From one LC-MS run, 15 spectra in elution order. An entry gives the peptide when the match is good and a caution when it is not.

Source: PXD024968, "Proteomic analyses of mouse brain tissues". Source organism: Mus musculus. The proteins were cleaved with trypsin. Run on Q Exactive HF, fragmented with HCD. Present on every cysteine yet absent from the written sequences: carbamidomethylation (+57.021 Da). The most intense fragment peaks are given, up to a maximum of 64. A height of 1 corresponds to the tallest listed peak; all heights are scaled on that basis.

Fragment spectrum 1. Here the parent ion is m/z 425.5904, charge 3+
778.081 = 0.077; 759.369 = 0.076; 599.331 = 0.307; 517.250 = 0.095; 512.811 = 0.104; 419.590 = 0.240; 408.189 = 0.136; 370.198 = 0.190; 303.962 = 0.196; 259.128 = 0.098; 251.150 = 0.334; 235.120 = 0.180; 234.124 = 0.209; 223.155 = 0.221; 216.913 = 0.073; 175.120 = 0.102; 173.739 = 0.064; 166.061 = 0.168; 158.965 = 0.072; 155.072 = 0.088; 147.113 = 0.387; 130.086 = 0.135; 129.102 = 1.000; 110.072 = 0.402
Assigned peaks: 110.07 is immonium H, 129.10 is y1-H2O, 130.09 is y1-NH3, 147.11 is y1, 223.16 is a2, 251.15 is b2, 259.13 is b4++, 370.20 is b3-H2O, 419.59 is precursor-H2O+++, 512.81 is y8++, 517.25 is b4, 759.37 is b6
Leading candidate: HIHELEKIKK (90%)
Formula: C58H99N17O15 | Precursor neutral mass: 1273.749 Da

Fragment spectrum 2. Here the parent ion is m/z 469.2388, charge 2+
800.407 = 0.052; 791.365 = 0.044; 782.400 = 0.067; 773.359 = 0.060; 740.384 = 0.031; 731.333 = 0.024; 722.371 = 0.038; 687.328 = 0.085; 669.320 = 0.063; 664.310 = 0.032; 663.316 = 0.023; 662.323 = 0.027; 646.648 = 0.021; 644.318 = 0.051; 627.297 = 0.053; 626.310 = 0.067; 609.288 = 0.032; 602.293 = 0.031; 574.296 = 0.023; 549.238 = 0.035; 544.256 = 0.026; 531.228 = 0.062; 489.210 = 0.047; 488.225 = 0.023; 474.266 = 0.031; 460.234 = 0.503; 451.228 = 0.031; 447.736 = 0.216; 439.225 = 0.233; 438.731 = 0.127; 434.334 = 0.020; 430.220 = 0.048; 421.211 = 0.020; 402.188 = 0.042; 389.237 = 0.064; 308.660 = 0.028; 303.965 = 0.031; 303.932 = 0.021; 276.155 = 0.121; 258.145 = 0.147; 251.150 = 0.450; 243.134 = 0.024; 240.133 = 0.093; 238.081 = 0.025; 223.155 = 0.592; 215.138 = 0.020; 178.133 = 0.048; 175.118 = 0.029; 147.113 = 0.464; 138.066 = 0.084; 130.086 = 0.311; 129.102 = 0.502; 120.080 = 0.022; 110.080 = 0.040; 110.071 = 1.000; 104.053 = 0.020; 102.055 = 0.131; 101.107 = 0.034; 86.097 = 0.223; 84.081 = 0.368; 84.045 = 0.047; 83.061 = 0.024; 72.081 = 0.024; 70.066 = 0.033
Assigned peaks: nothing assigned
Leading candidate: none found
Precursor neutral mass: 936.463 Da

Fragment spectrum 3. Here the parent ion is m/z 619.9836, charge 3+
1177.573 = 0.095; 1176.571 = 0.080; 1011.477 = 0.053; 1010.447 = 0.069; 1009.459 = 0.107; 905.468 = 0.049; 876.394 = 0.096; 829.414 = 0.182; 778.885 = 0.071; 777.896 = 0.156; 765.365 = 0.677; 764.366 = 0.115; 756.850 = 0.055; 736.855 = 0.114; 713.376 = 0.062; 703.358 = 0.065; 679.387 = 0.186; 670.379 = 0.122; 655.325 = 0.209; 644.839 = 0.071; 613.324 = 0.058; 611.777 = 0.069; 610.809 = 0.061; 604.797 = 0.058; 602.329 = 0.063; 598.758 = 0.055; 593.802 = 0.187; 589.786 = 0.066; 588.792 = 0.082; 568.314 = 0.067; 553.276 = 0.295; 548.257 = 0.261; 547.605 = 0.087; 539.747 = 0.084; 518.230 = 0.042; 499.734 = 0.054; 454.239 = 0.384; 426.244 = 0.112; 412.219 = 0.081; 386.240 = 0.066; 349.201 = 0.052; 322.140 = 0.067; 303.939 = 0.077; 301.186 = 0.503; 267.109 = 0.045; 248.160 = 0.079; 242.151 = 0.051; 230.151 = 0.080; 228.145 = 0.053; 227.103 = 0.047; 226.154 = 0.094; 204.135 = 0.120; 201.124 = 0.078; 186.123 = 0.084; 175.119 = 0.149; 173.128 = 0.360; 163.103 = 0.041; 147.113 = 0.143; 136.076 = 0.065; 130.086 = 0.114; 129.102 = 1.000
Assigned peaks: 136.08 is immonium Y, 173.13 is a2, 175.12 is y1, 201.12 is b2, 322.14 is int. GYT, 386.24 is b4, 499.73 is y8++, 539.75 is y9-NH3++, 548.26 is y9++, 553.28 is y14+++, 604.80 is y10++, 655.33 is y11++, 736.86 is y12++, 756.85 is y13-NH3++, 765.37 is y13++, 777.90 is b14++, 829.41 is y14++
Leading candidate: SIKGYTLPPHCSRGER (99%)
Formula: C79H128N26O24S | Protein's organism: Mus musculus | Precursor neutral mass: 1856.929 Da

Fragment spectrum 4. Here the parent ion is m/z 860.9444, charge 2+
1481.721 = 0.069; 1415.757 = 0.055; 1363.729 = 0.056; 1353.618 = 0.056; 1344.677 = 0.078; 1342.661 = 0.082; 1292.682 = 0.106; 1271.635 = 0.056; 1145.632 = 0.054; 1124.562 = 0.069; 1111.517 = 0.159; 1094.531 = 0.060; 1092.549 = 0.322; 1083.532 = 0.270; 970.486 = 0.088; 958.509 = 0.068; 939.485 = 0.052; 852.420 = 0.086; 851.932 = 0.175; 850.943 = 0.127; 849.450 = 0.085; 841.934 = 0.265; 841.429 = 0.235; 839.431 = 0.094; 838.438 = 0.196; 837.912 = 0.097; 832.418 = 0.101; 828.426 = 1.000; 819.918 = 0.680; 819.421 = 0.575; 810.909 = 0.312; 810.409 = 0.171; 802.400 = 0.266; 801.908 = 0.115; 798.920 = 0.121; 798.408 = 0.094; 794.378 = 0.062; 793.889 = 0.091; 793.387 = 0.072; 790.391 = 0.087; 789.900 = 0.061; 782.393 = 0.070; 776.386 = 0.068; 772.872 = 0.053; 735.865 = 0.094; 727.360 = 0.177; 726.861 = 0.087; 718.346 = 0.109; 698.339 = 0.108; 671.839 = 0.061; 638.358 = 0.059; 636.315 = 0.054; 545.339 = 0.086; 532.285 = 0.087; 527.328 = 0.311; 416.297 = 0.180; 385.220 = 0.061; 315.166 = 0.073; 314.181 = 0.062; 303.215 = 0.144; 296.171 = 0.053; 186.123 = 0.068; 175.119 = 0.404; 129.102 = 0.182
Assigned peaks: nothing assigned
Leading candidate: no peptide assigned
Precursor neutral mass: 1719.874 Da

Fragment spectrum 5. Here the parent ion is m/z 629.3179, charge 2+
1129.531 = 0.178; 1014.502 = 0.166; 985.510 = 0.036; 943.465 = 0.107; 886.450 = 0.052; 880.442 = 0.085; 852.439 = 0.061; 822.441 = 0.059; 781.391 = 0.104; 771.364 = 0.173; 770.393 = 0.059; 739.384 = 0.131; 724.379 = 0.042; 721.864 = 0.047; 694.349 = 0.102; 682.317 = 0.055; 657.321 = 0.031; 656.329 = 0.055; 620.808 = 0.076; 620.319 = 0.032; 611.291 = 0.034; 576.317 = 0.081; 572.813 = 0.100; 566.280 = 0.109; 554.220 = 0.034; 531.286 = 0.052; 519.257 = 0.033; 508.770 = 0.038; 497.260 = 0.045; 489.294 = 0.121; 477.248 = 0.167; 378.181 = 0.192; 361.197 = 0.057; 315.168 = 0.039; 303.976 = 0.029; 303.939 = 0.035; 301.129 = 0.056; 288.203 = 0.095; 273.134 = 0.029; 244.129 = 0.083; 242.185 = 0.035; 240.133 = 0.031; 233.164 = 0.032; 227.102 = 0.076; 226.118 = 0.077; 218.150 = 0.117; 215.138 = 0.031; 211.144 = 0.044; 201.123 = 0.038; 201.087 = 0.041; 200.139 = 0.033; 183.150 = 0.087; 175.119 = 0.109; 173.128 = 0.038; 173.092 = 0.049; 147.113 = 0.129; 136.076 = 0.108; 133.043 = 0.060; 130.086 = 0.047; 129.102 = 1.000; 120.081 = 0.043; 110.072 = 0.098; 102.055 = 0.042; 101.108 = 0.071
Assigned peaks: 101.11 is a1, 120.08 is immonium F, 129.10 is y1-H2O, 130.09 is y1-NH3, 133.04 is immonium C(cam), 136.08 is immonium Y, 147.11 is y1, 200.14 is y2-H2O, 201.12 is y2-NH3, 218.15 is y2, 226.12 is b2-H2O, 227.10 is b2-NH3, 244.13 is b2, 315.17 is b3, 378.18 is y3, 477.25 is y4, 519.26 is b5, 576.32 is y5, 620.32 is precursor-H2O++, 620.81 is precursor-NH3++, 682.32 is b6, 739.38 is y6, 781.39 is b7, 880.44 is b8, 886.45 is y7, 943.47 is y8, 1014.50 is y9, 1129.53 is y10
Leading candidate: KDAGFYVVCAK (99%)
Formula: C57H88N14O16S | Protein's organism: Mus musculus | Precursor neutral mass: 1256.621 Da

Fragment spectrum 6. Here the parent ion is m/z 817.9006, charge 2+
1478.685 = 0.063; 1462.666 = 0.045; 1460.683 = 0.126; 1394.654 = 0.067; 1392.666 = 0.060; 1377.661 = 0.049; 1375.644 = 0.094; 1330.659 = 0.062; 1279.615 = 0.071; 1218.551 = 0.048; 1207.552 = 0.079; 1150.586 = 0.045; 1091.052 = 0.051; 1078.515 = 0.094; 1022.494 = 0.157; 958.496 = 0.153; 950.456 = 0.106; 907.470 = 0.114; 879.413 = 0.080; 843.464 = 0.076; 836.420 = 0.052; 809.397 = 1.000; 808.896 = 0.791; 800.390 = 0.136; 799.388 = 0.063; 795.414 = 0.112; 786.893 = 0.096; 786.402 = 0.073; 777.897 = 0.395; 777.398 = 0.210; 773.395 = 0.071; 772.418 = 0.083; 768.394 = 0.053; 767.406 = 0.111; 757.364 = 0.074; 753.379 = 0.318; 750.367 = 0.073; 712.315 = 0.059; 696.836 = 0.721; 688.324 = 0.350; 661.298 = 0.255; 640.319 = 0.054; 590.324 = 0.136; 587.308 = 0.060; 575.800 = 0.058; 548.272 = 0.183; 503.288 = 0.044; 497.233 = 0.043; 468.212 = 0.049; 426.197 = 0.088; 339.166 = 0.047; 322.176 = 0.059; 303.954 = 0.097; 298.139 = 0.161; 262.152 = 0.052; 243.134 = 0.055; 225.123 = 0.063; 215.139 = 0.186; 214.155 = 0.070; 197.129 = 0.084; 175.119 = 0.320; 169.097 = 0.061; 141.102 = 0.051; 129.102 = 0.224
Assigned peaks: 141.10 is int. PA-CO, 169.10 is int. PA, 175.12 is y1, 215.14 is a2, 225.12 is b2-H2O, 243.13 is b2, 298.14 is int. PAE, 322.18 is b3-H2O, 426.20 is int. PAEQ, 497.23 is int. PAEQA, 548.27 is y8++, 587.31 is y4-NH3, 688.32 is y11-NH3++, 696.84 is y11++, 750.37 is y5-NH3, 753.38 is y12++, 808.90 is precursor-H2O++, 809.40 is precursor-H2O++ isotope, 879.41 is y6-NH3, 950.46 is y7-NH3, 1078.52 is y8-NH3, 1207.55 is y9-NH3, 1375.64 is y11-NH3, 1392.67 is y11, 1460.68 is b12
Leading candidate: ELPAEQAEYCIRR (90%)
Formula: C69H111N21O23S | Protein's organism: Mus musculus | Precursor neutral mass: 1633.787 Da
Probably co-isolated: QLDEKDAM[+15.9949]VSQLSR [z=2] - 262.15 is y2, 590.32 is y5, 907.47 is y8, 1022.49 is y9, 1150.59 is y10, 1394.65 is y12

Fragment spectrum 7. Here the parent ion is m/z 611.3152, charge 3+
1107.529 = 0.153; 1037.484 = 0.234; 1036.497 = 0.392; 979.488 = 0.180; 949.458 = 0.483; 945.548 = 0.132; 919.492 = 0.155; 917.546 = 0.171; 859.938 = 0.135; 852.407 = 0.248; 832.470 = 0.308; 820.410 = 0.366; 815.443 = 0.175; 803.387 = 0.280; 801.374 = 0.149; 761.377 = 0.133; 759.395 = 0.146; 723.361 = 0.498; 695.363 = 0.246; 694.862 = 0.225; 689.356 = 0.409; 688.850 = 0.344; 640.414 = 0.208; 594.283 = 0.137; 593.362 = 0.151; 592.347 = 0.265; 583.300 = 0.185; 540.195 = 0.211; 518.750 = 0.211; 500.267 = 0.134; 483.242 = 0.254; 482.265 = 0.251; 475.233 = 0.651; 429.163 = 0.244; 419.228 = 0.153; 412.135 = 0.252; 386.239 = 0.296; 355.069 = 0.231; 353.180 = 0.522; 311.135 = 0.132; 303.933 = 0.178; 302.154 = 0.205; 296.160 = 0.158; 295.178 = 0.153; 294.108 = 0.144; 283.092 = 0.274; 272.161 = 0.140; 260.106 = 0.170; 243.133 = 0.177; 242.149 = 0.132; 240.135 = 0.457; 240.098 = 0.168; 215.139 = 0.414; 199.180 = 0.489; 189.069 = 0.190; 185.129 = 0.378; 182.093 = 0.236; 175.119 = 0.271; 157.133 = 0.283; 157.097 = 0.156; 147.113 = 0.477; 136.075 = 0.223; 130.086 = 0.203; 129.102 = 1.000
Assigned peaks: 129.10 is y1-H2O, 130.09 is y1-NH3, 136.08 is immonium Y, 147.11 is y1, 199.18 is a2, 419.23 is y4, 688.85 is y12++, 689.36 is y12++ isotope, 695.36 is y6, 803.39 is y15++, 859.94 is y16++, 979.49 is y8
Leading candidate: ILGGDPKGDHFLYTNGK (90%)
Formula: C83H126N22O25 | Protein's organism: Mus musculus | Precursor neutral mass: 1830.924 Da

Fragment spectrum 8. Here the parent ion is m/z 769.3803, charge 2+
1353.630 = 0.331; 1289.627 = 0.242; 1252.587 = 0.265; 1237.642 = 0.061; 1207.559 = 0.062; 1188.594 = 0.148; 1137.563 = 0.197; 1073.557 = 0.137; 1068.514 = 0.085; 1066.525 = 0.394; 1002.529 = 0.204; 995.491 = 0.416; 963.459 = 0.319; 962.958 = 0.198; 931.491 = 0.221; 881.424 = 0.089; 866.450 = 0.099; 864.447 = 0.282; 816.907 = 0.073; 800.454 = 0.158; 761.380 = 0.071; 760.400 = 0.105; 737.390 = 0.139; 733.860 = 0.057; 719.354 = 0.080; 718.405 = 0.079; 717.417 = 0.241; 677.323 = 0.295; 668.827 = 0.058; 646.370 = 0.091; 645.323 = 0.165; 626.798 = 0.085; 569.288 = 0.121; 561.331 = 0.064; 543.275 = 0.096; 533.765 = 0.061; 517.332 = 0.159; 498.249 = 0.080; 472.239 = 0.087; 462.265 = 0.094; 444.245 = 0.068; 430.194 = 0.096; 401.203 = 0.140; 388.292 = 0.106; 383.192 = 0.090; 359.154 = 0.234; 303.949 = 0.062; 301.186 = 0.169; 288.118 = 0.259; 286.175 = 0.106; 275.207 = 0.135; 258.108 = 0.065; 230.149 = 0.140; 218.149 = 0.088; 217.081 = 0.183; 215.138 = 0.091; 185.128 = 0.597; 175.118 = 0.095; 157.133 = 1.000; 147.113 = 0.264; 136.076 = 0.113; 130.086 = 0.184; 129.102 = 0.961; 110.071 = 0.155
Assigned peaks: 129.10 is y1-H2O, 130.09 is y1-NH3, 147.11 is y1, 157.13 is a2, 185.13 is b2, 215.14 is int. IT, 217.08 is int. TD, 258.11 is int. DAA, 275.21 is y2, 286.18 is b3, 288.12 is int. TDA, 359.15 is int. TDAA, 383.19 is b4-H2O, 388.29 is y3, 401.20 is b4, 444.25 is a5, 472.24 is b5, 498.25 is y8++, 517.33 is y4, 533.77 is y9++, 543.28 is b6, 569.29 is y10++, 626.80 is y11++, 645.32 is y12-CH4SO++, 646.37 is y5, 677.32 is y12++, 717.42 is y6, 733.86 is y13++, 800.45 is y7-CH4SO, 864.45 is y7, 931.49 is y8-CH4SO, 995.49 is y8, 1002.53 is y9-CH4SO, 1066.53 is y9, 1073.56 is y10-CH4SO, 1137.56 is y10, 1188.59 is y11-CH4SO, 1252.59 is y11, 1353.63 is y12
Leading candidate: AITDAAMM[+15.9949]AEELKK (98%)
Formula: C64H112N16O23S2 | Precursor neutral mass: 1536.746 Da

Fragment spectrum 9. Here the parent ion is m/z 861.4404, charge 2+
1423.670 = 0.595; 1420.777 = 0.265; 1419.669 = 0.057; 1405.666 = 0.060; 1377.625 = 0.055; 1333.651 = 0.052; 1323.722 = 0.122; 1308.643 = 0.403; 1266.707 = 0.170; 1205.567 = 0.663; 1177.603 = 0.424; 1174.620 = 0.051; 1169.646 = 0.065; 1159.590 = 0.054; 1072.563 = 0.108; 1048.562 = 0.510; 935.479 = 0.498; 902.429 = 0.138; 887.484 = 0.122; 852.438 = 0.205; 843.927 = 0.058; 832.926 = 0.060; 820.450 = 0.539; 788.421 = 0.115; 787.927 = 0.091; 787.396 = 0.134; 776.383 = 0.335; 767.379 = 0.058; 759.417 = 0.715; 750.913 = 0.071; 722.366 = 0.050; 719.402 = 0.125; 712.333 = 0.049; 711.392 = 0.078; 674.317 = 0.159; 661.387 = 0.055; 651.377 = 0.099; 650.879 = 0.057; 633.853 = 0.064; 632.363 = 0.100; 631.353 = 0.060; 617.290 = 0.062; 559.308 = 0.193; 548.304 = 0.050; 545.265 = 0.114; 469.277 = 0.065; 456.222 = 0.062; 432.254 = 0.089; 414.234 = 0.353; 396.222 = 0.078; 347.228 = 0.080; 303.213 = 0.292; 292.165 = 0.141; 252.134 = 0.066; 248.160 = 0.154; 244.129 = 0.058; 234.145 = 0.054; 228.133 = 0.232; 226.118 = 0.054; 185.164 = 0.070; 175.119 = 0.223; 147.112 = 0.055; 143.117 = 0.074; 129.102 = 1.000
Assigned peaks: 143.12 is a2, 175.12 is y1, 244.13 is int. KD, 303.21 is y2, 396.22 is b4-H2O, 414.23 is b4, 432.25 is y3, 632.36 is y5, 674.32 is b6, 712.33 is y12++, 719.40 is y6, 767.38 is y13-H2O++, 776.38 is y13++, 787.40 is b7, 820.45 is y7, 832.93 is y14++, 852.44 is precursor-H2O++, 902.43 is b8, 935.48 is y8, 1048.56 is y9, 1159.59 is y10-H2O, 1177.60 is y10, 1308.64 is y11, 1405.67 is y12-H2O, 1419.67 is b13, 1423.67 is y12
Leading candidate: GLKDMELDTSSIEKR (99%)
Formula: C71H124N20O27S | Protein's organism: Mus musculus | Precursor neutral mass: 1720.866 Da
Probably co-isolated: FGPPGPPGKPEISNVTK [z=2] - 147.11 is y1, 248.16 is y2, 347.23 is y3, 456.22 is b5, 548.30 is y5, 661.39 is y6, 887.48 is y8, 1169.65 is y11, 1174.62 is b12, 1266.71 is y12, 1323.72 is y13, 1420.78 is y14

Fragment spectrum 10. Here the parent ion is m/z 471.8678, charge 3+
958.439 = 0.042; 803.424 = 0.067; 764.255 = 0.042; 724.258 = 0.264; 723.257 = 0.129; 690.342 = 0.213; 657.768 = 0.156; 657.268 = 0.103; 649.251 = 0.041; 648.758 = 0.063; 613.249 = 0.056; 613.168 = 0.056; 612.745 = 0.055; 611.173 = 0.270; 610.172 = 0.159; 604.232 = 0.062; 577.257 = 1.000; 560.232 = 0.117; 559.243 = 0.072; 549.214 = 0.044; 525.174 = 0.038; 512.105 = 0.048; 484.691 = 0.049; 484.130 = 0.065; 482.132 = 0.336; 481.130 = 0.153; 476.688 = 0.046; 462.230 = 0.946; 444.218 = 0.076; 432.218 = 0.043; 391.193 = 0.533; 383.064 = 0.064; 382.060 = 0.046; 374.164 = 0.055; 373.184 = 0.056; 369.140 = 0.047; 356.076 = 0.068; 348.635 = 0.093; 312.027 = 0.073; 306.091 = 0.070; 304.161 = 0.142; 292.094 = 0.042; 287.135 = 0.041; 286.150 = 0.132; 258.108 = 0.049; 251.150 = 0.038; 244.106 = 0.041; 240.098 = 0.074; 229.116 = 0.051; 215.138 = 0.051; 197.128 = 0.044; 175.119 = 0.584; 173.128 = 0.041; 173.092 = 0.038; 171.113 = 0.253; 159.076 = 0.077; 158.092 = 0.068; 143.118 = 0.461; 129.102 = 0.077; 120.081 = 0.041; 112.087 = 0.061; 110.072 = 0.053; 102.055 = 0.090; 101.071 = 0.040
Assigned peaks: nothing assigned
Leading candidate: none found
Precursor neutral mass: 1412.582 Da

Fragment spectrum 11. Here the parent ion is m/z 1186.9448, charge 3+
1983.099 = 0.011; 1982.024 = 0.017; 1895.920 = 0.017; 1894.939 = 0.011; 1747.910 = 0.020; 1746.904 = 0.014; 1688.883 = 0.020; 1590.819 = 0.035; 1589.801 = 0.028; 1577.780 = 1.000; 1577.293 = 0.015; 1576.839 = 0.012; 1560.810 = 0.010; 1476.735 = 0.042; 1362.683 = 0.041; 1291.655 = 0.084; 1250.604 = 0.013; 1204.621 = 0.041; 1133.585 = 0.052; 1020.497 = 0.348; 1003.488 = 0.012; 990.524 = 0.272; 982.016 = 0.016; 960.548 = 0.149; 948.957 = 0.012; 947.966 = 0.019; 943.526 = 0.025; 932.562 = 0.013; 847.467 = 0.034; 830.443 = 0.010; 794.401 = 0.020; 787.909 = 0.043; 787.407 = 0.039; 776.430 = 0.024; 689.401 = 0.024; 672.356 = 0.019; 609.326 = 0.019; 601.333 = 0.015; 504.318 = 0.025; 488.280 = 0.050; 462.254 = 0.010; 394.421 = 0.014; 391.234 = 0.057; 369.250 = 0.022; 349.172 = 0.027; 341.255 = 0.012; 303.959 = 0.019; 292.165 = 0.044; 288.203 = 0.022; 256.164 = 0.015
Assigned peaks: nothing assigned
Leading candidate: unidentified
Precursor neutral mass: 3557.813 Da

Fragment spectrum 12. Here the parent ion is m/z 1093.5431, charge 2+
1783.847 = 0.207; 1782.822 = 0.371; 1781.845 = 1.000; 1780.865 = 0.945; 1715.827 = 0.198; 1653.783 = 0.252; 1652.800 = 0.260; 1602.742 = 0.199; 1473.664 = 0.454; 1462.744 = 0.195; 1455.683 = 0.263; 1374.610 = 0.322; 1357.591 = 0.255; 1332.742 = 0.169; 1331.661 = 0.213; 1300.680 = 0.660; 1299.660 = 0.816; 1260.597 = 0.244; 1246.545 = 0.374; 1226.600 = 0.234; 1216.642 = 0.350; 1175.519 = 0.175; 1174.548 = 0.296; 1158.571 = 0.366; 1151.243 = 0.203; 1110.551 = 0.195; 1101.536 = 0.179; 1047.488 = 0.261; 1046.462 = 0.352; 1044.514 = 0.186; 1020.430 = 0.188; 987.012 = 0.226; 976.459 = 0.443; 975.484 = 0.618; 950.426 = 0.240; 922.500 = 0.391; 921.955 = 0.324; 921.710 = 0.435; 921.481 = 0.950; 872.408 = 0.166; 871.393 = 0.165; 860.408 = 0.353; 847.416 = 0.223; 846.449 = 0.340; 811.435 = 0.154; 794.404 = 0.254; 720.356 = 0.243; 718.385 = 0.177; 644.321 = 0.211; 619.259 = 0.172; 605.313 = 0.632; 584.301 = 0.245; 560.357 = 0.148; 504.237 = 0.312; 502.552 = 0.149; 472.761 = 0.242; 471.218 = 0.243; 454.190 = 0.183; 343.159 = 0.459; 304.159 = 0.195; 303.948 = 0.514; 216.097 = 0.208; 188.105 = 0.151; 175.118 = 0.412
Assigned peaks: nothing assigned
Leading candidate: no reliable match
Precursor neutral mass: 2185.072 Da
Some peaks fit a peptide that may have been co-isolated: NDLQLQVQAEADGLADAEER [z=2] - 175.12 is y1, 304.16 is y2, 343.16 is b3, 471.22 is b4, 504.24 is y4, 584.30 is b5, 811.44 is b7, 860.41 is y8, 1175.52 is y11, 1374.61 is y13

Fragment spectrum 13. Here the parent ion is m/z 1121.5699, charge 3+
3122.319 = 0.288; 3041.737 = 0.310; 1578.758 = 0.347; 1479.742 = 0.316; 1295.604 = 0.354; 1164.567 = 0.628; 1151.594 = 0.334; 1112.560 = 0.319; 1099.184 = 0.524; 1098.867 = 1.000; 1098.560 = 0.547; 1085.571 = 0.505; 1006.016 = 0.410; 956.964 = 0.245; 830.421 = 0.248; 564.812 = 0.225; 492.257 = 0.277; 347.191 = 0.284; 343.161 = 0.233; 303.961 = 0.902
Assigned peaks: nothing assigned
Leading candidate: no confident match
Precursor neutral mass: 3361.688 Da

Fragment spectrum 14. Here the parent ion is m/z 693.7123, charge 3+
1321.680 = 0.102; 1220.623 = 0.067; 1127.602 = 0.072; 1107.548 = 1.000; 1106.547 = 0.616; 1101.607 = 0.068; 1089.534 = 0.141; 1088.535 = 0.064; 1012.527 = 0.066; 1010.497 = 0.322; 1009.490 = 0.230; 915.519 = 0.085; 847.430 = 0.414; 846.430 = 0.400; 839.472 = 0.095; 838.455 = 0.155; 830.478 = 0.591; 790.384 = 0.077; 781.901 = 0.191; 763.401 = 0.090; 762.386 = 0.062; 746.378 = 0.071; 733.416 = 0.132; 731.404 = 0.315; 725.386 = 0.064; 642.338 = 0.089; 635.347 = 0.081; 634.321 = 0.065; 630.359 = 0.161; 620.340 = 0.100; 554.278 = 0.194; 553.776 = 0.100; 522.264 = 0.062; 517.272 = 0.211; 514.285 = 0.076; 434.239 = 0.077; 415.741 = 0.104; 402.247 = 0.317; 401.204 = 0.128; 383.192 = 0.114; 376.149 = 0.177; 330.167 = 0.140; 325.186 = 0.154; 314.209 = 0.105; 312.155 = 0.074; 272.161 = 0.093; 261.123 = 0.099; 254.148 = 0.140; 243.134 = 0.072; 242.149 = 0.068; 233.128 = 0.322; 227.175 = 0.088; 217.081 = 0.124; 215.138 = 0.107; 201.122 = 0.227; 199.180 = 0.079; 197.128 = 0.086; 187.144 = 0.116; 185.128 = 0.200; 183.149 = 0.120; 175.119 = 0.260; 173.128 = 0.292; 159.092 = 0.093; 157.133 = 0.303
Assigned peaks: 159.09 is immonium W, 173.13 is a2, 201.12 is b2, 314.21 is b3, 415.74 is y7++, 434.24 is y3, 514.29 is y9-NH3++, 620.34 is y5, 725.39 is y13-NH3++, 733.42 is y6, 830.48 is y7
Leading candidate: SIILEGTYTGTLPISVTWK (90%)
Formula: C97H155N21O29 | Protein's organism: Mus musculus | Precursor neutral mass: 2078.115 Da

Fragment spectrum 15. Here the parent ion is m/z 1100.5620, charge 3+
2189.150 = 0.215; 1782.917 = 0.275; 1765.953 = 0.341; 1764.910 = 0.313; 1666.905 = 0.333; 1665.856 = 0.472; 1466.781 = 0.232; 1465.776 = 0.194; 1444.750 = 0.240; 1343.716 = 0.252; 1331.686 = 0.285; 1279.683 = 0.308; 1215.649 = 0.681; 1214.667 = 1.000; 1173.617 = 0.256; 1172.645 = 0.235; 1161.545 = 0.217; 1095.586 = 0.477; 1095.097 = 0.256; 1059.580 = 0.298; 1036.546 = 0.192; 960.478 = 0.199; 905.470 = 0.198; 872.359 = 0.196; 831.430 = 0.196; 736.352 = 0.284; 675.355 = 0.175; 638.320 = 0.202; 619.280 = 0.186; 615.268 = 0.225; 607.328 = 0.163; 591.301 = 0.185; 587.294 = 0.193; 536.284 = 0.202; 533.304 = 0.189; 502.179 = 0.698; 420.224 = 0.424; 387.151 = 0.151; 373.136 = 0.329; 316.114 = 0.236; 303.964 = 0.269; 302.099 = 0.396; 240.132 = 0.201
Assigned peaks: 240.13 is int. APA, 302.10 is b3, 316.11 is int. DAE, 373.14 is b4, 387.15 is int. ADAE, 420.22 is y3, 502.18 is b5, 533.30 is y4, 615.27 is b6, 872.36 is b9, 1095.10 is y19++, 1214.67 is y22++, 1279.68 is y10, 1465.78 is y12, 1466.78 is y12 isotope, 1665.86 is y14, 2189.15 is y19
Leading candidate: DADAEIEGAPAAPLDVVSLDANKDYIIISWK (90%)
Formula: C148H231N35O50 | Protein's organism: Mus musculus | Precursor neutral mass: 3298.664 Da